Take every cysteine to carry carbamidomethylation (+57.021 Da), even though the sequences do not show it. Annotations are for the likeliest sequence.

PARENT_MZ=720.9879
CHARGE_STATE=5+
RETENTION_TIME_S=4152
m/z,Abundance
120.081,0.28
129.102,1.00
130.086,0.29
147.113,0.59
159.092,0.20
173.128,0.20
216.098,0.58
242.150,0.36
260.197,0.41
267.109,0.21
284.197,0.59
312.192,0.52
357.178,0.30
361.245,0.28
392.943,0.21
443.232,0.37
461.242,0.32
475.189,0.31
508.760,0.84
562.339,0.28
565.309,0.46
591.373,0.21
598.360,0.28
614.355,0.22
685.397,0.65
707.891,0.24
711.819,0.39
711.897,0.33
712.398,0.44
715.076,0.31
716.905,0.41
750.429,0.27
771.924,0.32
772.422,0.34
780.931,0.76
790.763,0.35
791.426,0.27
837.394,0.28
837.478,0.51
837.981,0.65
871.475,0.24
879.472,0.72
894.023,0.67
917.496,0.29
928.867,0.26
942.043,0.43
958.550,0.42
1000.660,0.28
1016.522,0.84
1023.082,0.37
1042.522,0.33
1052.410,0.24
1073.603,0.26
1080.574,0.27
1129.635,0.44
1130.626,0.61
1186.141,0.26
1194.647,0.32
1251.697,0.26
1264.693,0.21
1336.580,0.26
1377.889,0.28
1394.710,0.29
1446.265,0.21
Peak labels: 129.10 is y1-H2O, 130.09 is y1-NH3, 147.11 is y1, 159.09 is y3-H2O++, 598.36 is b6, 685.40 is b7, 707.89 is y12-H2O++, 716.91 is y12++, 771.92 is y13-H2O++, 772.42 is y13-NH3++, 780.93 is y13++, 837.48 is y14++, 837.98 is y14++ M+1, 894.02 is y15++, 958.55 is y16++, 1130.63 is y19++, 1186.14 is y20-NH3++, 1194.65 is y20++
Leading candidate: LAKDVASLSSQLQDTQELLQEETRQKLNVSTK
How sure: 60%

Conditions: The sample originates from Homo sapiens. The sample: clinical group: histologically normal; time: fetal; material: gut; extract: basic reversed-phase peptide fractionation; method: basic reversed-phase fractionation, LTQ Orbitrap Elite; fraction: 13. Proteolysis: trypsin. Which fragmentation method? HCD.